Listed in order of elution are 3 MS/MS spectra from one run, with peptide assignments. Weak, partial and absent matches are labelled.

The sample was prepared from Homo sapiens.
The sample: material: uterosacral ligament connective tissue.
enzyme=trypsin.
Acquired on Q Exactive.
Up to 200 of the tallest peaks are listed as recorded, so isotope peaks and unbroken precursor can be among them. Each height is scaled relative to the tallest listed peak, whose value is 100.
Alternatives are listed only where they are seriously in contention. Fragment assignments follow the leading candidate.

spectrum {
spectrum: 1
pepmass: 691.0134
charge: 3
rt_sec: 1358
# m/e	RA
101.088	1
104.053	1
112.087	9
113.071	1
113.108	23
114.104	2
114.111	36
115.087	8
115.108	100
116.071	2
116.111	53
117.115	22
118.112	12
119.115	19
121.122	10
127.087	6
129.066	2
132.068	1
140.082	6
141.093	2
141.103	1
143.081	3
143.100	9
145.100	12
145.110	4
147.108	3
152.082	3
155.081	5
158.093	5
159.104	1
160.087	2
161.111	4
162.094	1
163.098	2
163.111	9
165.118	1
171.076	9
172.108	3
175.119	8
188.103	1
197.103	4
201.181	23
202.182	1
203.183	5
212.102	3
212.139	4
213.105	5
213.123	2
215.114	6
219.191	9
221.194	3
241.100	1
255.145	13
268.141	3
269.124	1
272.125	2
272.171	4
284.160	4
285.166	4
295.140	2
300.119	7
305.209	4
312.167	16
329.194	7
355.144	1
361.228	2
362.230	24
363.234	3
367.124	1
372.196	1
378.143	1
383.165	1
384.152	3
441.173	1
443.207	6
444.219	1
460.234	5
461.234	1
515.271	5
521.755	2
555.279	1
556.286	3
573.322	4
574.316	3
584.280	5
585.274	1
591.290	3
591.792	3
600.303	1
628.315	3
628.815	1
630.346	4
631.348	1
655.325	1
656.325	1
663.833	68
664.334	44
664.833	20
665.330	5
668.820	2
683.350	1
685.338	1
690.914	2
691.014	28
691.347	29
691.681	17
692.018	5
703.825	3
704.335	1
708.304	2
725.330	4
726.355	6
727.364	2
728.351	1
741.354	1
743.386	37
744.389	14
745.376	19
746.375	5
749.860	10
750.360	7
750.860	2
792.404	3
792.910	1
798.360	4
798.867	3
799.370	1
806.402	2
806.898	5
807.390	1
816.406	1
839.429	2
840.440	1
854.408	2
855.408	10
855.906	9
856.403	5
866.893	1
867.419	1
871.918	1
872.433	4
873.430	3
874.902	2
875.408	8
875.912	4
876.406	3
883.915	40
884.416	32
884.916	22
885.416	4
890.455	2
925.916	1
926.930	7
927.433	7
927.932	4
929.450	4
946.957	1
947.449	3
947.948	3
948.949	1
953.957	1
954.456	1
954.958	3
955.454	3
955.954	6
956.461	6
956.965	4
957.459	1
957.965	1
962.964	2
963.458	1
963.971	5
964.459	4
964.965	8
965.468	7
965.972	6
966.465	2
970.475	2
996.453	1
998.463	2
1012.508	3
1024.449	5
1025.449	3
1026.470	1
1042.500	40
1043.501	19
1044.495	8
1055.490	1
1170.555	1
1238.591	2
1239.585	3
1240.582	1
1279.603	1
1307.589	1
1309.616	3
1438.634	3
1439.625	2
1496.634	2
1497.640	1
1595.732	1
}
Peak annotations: 175.119 is y1 +R | 272.171 is y2 +P | 329.194 is y3 +G | 460.234 is y4 +M | 743.386 is y7 +P(+15.99)GL | 372.196 is y7 2+ | 872.433 is y8 +E | 929.450 is y9 +G | 1042.500 is y10 +P(+15.99) | 521.755 is y10 2+ | 628.315 is y12 2+ +GR | 663.833 is y13 2+ +A | 855.408 is y17 2+ | 362.230 is b1 +(+304.21)-G | 573.322 is b3 +PN | 630.346 is b4 +G | 745.376 is b5 +D | 816.406 is b6 +A | 515.271 is b8 2+ +GR | 600.303 is b10 2+ +P(+15.99)G | 749.860 is b13 2+ +EP(+15.99)G | 806.402 is b14 2+ +L | 871.918 is b15 2+ +M | 158.093 is y1-NH3 | 255.145 is y2-NH3 | 312.167 is y3-NH3 | 443.207 is y4-NH3 | 556.286 is y5-NH3 | 726.355 is y7-NH3 | 854.408 is y8-H2O | 591.290 is y11-NH3 2+ | 1238.591 is y12-NH3 | 1309.616 is y13-NH3 | 655.325 is y13-NH3 2+ | 1595.732 is y16-NH3 | 798.360 is y16-NH3 2+ | 728.351 is b5-NH3 | 1012.508 is b8-NH3 | 741.354 is b13-NH3 2+ | 685.338 is parent-NH3 3+ | 691.014 is parent 3+ | 127.087 is internal GP-CO | 129.066 is internal AG | 143.081 is internal P(+15.99)G-CO | 155.081 is internal GP | 171.076 is internal P(+15.99)G | 212.102 is internal PN | 269.124 is internal PNG | 284.160 is internal P(+15.99)GL | 285.166 is internal AGR | 300.119 is internal P(+15.99)GE | 384.152 is internal PNGD | 104.053 is M immonium | 112.087 is R-NH3 immonium | 113.108 is reporter | 114.104 is reporter | 114.111 is reporter | 115.108 is reporter | 116.111 is reporter | 117.115 is reporter | 118.112 is reporter | 119.115 is reporter | 121.122 is reporter | 363.234 is b1 isotope | 461.234 is y4 isotope | 591.792 is y11-NH3 2+ isotope | 628.815 is y12 2+ isotope | 631.348 is b4 isotope | 664.334 is y13 2+ isotope | 664.833 is y13 2+ 2nd isotope | 665.330 is y13 2+ 3rd isotope | 691.347 is parent 3+ isotope | 691.681 is parent 3+ 2nd isotope | 692.018 is parent 3+ 3rd isotope | 727.364 is y7-NH3 isotope | 744.389 is y7 isotope | 746.375 is b5 isotope | 750.360 is b13 2+ isotope | 750.860 is b13 2+ 2nd isotope | 798.867 is y16-NH3 2+ isotope | 799.370 is y16-NH3 2+ 2nd isotope | 806.898 is b14 2+ isotope | 855.906 is y17 2+ isotope | 856.403 is y17 2+ 2nd isotope | 873.430 is y8 isotope | 1043.501 is y10 isotope | 1239.585 is y12-NH3 isotope | 1240.582 is y12-NH3 2nd isotope
Leading candidate: (+304.21)-GPNGDAGRP(+15.99)GEP(+15.99)GLMGPR - moderate
Observed mass: 2070.018 Da

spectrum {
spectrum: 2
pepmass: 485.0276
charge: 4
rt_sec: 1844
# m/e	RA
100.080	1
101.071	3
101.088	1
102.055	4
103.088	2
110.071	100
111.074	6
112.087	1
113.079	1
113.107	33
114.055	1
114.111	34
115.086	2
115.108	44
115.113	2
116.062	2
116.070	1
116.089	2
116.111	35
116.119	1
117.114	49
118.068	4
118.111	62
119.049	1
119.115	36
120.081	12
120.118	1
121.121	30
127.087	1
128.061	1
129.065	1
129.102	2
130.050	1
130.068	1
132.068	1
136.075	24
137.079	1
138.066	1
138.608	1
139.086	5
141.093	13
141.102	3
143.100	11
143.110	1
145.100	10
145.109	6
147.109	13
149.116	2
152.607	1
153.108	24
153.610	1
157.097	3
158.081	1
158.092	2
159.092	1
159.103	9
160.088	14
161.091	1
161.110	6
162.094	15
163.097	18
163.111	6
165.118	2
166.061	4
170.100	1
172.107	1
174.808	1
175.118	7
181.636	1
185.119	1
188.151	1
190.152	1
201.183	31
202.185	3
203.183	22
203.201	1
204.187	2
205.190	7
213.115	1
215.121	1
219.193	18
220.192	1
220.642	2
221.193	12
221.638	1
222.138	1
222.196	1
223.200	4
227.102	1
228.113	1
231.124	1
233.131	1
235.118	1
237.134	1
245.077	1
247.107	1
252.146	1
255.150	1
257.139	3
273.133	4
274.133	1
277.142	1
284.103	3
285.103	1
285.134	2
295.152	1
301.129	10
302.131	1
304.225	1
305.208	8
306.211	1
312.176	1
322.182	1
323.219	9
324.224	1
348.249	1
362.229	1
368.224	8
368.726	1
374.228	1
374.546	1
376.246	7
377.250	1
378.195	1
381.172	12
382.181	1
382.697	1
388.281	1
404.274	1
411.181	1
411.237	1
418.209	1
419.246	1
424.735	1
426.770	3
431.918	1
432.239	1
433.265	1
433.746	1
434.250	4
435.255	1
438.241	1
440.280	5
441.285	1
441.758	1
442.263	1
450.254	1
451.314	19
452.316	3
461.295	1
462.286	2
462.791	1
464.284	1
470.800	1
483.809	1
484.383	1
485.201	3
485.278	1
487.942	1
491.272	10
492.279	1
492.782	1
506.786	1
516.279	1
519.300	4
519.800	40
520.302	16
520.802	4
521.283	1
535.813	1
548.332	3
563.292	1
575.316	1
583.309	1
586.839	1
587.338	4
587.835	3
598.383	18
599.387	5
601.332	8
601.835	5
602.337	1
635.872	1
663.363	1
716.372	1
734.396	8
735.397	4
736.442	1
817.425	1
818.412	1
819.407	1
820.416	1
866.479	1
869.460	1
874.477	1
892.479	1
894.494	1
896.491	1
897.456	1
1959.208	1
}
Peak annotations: 451.314 is y1 +K(+304.21) | 598.383 is y2 +F | 368.224 is y3 2+ +H | 376.246 is b1 +(+304.21)-A | 491.272 is b2 +D | 462.286 is b3 2+ +K(+304.21) | 519.800 is b4 2+ +D | 601.332 is b5 2+ +Y | 734.396 is b7-H2O 2+ | 348.249 is a1 | 110.071 is H immonium | 136.075 is Y immonium | 305.208 is whole tag | 113.107 is reporter | 114.111 is reporter | 115.108 is reporter | 115.113 is reporter | 116.111 is reporter | 116.119 is reporter | 117.114 is reporter | 118.111 is reporter | 119.115 is reporter | 120.118 is reporter | 121.121 is reporter | 111.074 is H immonium isotope | 137.079 is Y immonium isotope | 306.211 is whole tag isotope | 368.726 is y3 2+ isotope | 377.250 is b1 isotope | 452.316 is y1 isotope | 462.791 is b3 2+ isotope | 492.279 is b2 isotope | 520.302 is b4 2+ isotope | 520.802 is b4 2+ 2nd isotope | 599.387 is y2 isotope | 601.835 is b5 2+ isotope | 602.337 is b5 2+ 2nd isotope
Leading candidate: (+304.21)-ADK(+304.21)DYHFK(+304.21) at M+1 - very high
Matched intensity: 57%; Observed mass: 1936.081 Da (M+1 peak)

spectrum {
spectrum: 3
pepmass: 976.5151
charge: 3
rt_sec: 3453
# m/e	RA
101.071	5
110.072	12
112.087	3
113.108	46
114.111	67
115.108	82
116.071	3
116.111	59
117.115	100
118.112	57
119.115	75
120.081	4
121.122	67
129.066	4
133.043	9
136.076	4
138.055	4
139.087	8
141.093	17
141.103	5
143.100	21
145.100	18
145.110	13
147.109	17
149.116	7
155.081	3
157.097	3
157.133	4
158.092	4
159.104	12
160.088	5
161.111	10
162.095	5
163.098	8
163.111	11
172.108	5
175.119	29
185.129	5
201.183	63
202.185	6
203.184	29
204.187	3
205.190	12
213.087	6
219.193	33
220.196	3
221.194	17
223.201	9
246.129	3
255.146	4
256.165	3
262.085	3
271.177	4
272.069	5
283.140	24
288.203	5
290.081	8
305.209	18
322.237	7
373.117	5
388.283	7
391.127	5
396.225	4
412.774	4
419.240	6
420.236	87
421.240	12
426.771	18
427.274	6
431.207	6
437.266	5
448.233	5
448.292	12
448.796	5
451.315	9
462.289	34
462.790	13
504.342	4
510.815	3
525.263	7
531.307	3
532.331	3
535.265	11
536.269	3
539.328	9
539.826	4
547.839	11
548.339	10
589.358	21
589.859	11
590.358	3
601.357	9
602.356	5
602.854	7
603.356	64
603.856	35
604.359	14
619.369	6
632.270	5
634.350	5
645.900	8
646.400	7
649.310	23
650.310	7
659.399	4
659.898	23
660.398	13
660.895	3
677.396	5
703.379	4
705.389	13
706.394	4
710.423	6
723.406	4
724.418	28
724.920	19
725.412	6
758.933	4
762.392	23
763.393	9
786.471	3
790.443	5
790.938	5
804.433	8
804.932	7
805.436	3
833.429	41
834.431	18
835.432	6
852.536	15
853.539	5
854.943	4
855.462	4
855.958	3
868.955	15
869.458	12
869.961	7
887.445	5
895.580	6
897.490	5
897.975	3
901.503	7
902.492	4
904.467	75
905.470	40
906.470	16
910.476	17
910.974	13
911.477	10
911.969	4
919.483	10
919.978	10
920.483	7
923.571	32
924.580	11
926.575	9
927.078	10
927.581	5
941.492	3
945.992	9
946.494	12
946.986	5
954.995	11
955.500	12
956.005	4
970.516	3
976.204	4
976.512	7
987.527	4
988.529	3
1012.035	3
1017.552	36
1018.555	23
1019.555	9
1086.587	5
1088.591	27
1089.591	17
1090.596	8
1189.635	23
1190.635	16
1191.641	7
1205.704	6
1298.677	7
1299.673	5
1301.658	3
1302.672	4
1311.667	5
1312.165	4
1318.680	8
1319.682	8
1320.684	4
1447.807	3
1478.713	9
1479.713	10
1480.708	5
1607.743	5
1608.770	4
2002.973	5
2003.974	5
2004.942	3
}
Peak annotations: 175.119 is y1 +R | 288.203 is y2 +L | 448.233 is y3 +C(+57.02) | 535.265 is y4 +S | 649.310 is y5 +N | 762.392 is y6 +L | 833.429 is y7 +A | 904.467 is y8 +A | 1017.552 is y9 +I | 1088.591 is y10 +A | 1189.635 is y11 +T | 1318.680 is y12 +E | 1478.713 is y13 +C(+57.02) | 1607.743 is y14 +E | 2002.973 is y18 | 420.236 is b1 +(+304.21)-D | 852.536 is b2 +K(+304.21) | 426.771 is b2 2+ | 923.571 is b3 +A | 462.289 is b3 2+ | 510.815 is b4 2+ +P | 539.328 is b5 2+ +G | 1205.704 is b6 +Q | 603.356 is b6 2+ | 659.898 is b7 2+ +L | 724.418 is b8 2+ +E | 804.433 is b9 2+ +C(+57.02) | 868.955 is b10 2+ +E | 919.483 is b11 2+ +T | 954.995 is b12 2+ +A | 158.092 is y1-NH3 | 271.177 is y2-NH3 | 431.207 is y3-NH3 | 632.270 is y5-NH3 | 887.445 is y8-NH3 | 1301.658 is y12-NH3 | 910.476 is b11-H2O 2+ | 945.992 is b12-H2O 2+ | 946.494 is b12-NH3 2+ | 895.580 is a3 | 155.081 is internal PG | 157.133 is internal AI-CO | 185.129 is internal AI | 256.165 is internal AIA | 262.085 is internal EC(+57.02)-CO | 272.069 is internal EC(+57.02)-H2O | 283.140 is internal PGQ | 290.081 is internal EC(+57.02) | 373.117 is internal C(+57.02)ET-H2O | 391.127 is internal C(+57.02)ET | 396.225 is internal PGQL | 504.342 is internal K(+304.21)A | 525.263 is internal PGQLE | 101.071 is Q immonium | 112.087 is R-NH3 immonium | 133.043 is C(cam) immonium | 113.108 is reporter | 114.111 is reporter | 115.108 is reporter | 116.111 is reporter | 117.115 is reporter | 118.112 is reporter | 119.115 is reporter | 121.122 is reporter | 421.240 is b1 isotope | 427.274 is b2 2+ isotope | 462.790 is b3 2+ isotope | 536.269 is y4 isotope | 539.826 is b5 2+ isotope | 603.856 is b6 2+ isotope | 604.359 is b6 2+ 2nd isotope | 650.310 is y5 isotope | 660.398 is b7 2+ isotope | 660.895 is b7 2+ 2nd isotope | 724.920 is b8 2+ isotope | 763.393 is y6 isotope | 804.932 is b9 2+ isotope | 805.436 is b9 2+ 2nd isotope | 834.431 is y7 isotope | 835.432 is y7 2nd isotope | 853.539 is b2 isotope | 869.458 is b10 2+ isotope | 869.961 is b10 2+ 2nd isotope | 905.470 is y8 isotope | 906.470 is y8 2nd isotope | 910.974 is b11-H2O 2+ isotope | 911.477 is b11-H2O 2+ 2nd isotope | 919.978 is b11 2+ isotope | 920.483 is b11 2+ 2nd isotope | 924.580 is b3 isotope | 955.500 is b12 2+ isotope | 956.005 is b12 2+ 2nd isotope | 1018.555 is y9 isotope | 1019.555 is y9 2nd isotope | 1089.591 is y10 isotope | 1090.596 is y10 2nd isotope | 1190.635 is y11 isotope | 1191.641 is y11 2nd isotope | 1302.672 is y12-NH3 isotope | 1319.682 is y12 isotope | 1320.684 is y12 2nd isotope | 1479.713 is y13 isotope | 1480.708 is y13 2nd isotope | 2003.974 is y18 isotope
Leading candidate: (+304.21)-DK(+304.21)APGQLEC(+57.02)ETAIAALNSC(+57.02)LR at M+2 - very high
Matched intensity: 71%; Observed mass: 2926.523 Da (M+2 peak)